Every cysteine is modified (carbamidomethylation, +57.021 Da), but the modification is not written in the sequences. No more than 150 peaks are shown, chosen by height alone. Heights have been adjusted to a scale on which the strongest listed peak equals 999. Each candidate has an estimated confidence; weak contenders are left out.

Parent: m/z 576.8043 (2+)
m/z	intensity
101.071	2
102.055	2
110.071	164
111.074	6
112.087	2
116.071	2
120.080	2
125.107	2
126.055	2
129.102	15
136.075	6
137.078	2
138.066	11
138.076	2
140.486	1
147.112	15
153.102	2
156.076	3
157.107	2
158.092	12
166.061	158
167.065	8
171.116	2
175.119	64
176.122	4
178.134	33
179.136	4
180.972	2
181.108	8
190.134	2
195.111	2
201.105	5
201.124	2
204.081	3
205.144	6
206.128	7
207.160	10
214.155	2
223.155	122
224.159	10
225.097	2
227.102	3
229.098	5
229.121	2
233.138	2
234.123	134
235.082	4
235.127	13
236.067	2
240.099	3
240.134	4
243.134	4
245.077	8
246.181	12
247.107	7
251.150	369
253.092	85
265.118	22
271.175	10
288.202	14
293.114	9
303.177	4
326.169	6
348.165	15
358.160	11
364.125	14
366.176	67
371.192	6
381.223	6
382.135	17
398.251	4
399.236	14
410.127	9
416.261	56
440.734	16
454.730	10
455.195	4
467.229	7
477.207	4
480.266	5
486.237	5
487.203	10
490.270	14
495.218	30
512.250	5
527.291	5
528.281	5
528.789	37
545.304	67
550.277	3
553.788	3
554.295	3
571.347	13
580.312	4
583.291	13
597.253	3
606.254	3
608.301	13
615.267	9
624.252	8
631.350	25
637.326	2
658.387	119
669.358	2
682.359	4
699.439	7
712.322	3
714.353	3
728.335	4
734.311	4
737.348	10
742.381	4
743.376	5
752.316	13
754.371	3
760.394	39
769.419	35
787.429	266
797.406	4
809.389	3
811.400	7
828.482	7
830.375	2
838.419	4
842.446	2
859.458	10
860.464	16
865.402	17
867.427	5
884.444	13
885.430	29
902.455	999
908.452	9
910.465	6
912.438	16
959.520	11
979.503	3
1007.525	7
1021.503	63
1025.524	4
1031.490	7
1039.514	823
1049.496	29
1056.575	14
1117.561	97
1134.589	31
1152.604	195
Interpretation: LHDELEQIR - 99%
Elemental formula: C49H81N15O17
Calculated monoisotopic mass: 1151.5935 Da
Bond coverage: 8 of 8
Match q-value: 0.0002
Precursor neutral mass: 1151.594 Da
Order not fixed by the main ion series: none
Peaks accounted for: immonium Q at 101.071; immonium E at 102.055; immonium H at 110.071; immonium H isotope at 111.074; immonium R-NH3 at 112.087; y1-H2O+ at 157.107; y1-NH3+ at 158.092; y1+ at 175.119; y1+ isotope at 176.122; a2+ at 223.155; a2+ isotope at 224.159; int. HD-CO at 225.097; b2-H2O+ at 233.138; int. EL at 243.134; int. DE at 245.077; b2+ at 251.150; int. HD at 253.092; y2-NH3+ at 271.175; y2+ at 288.202; b3-H2O+ at 348.165; int. DEL at 358.160; int. HDE-H2O at 364.125; b3+ at 366.176; int. LEQ at 371.192; int. HDE at 382.135; y3-H2O+ at 398.251; y3-NH3+ at 399.236; y3+ at 416.261; b4-H2O+ at 477.207; int. DELE at 487.203; b4+ at 495.218; y4-H2O+ at 527.291; y4-NH3+ at 528.281; y4+ at 545.304; b5+ at 608.301; y5+ at 658.387; b6+ at 737.348; y6-H2O+ at 769.419; y6+ at 787.429; b7+ at 865.402; y7-H2O+ at 884.444; y7-NH3+ at 885.430; y7+ at 902.455; y8-H2O+ at 1021.503; y8+ at 1039.514; p+ at 1152.604

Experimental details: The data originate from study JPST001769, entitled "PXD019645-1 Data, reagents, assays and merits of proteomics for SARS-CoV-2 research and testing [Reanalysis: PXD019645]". Protease for the digest: trypsin. MS instrument: Orbitrap Fusion Lumos.